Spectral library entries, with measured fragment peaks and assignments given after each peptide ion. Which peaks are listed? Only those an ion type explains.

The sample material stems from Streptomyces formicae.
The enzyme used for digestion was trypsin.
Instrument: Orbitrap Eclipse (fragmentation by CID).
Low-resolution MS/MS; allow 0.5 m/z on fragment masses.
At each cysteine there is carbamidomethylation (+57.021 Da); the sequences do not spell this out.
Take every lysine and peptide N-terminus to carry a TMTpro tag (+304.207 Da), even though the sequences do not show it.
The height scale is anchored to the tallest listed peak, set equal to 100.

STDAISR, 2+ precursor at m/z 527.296
- m/z 175.1 | rel 7.8 | ann y_1
- m/z 245.1 | rel 6.9 | ann y_2-NH3
- m/z 446.3 | rel 98.4 | ann y_4
- m/z 518.2 | rel 89.2 | ann precursor-H2O(2+)
- m/z 608.3 | rel 100.0 | ann b_3
- m/z 679.3 | rel 12.0 | ann b_4
- m/z 792.4 | rel 21.6 | ann b_5
- m/z 879.5 | rel 32.6 | ann b_6
Posterior probability: 0.95

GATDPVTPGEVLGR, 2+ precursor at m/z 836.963
- m/z 433.3 | rel 3.0 | ann b_2
- m/z 444.3 | rel 2.1 | ann y_4
- m/z 534.3 | rel 2.8 | ann b_3
- m/z 649.4 | rel 71.6 | ann b_4
- m/z 650.2 | rel 4.0 | ann b_4 M+1
- m/z 727.4 | rel 8.3 | ann y_7
- m/z 827.9 | rel 4.7 | ann precursor-H2O(2+)
- m/z 928.5 | rel 3.5 | ann b_7-H2O
- m/z 946.6 | rel 5.5 | ann b_7
- m/z 1024.6 | rel 100.0 | ann y_10
- m/z 1139.5 | rel 3.0 | ann y_11
- m/z 1229.5 | rel 2.1 | ann b_10
- m/z 1240.6 | rel 3.8 | ann y_12
- m/z 1441.8 | rel 1.9 | ann b_12
Posterior probability: 0.99